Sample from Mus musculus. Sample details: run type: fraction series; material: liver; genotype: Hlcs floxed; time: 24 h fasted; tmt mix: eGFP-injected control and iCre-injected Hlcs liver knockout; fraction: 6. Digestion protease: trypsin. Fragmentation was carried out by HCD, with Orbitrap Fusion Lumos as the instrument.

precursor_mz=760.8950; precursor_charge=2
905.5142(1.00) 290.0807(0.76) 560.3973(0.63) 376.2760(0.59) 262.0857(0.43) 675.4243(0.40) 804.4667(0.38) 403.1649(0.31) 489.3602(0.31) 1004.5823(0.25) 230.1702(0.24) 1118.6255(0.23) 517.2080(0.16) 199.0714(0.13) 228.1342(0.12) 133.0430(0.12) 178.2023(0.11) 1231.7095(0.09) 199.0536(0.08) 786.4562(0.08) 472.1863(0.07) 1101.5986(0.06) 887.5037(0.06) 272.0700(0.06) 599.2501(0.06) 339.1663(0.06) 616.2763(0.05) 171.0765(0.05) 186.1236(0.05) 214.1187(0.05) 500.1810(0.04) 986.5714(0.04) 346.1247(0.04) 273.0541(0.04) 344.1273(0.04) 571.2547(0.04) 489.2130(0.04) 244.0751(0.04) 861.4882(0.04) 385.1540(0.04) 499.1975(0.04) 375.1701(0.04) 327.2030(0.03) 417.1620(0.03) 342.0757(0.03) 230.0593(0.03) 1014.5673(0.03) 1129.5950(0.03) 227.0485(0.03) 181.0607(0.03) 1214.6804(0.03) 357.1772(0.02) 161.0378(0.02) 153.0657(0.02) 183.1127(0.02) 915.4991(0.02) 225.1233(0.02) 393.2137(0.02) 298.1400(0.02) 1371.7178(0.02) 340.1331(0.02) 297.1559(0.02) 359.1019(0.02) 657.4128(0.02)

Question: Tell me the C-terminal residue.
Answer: Lysine, K.

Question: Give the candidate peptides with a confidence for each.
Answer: {"C[Carbamidomethyl]ELNVTEDALK[TMT6plex]": 0.99}

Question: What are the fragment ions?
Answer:
| m/z | ion |
|---|---|
| 376.2760 | y1+ |
| 489.3602 | y2+ |
| 560.3973 | y3+ |
| 675.4243 | y4+ |
| 804.4667 | y5+ |
| 905.5142 | y6+ |
| 1004.5823 | y7+ |
| 1118.6255 | y8+ |
| 1231.7095 | y9+ |
| 290.0807 | b2+ |
| 403.1649 | b3+ |
| 517.2080 | b4+ |
| 616.2763 | b5+ |
| 657.4128 | y4-H2O+ |
| 786.4562 | y5-H2O+ |
| 887.5037 | y6-H2O+ |
| 986.5714 | y7-H2O+ |
| 1101.5986 | y8-NH3+ |
| 1214.6804 | y9-NH3+ |
| 272.0700 | b2-H2O+ |
| 385.1540 | b3-H2O+ |
| 499.1975 | b4-H2O+ |
| 500.1810 | b4-NH3+ |
| 599.2501 | b5-NH3+ |
| 133.0430 | a1+ |
| 262.0857 | a2+ |
| 375.1701 | a3+ |
| 489.2130 | a4+ |
| 186.1236 | internal NV-CO |
| 214.1187 | internal NV |
| 228.1342 | internal LN |
| 327.2030 | internal LNV |
| 339.1663 | internal ELN-H2O |
| 346.1247 | internal TED |
| 357.1772 | internal ELN |
| 417.1620 | internal TEDA |
| 230.1702 | whole tag |

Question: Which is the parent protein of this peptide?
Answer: ATP-dependent clpX-like chaperone, mitochondrial (Clpx, Q9JHS4), residues 539 to 549.

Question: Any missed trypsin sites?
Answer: None present.

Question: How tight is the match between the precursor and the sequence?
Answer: Computed m/z 760.8950, giving 0.0 ppm error.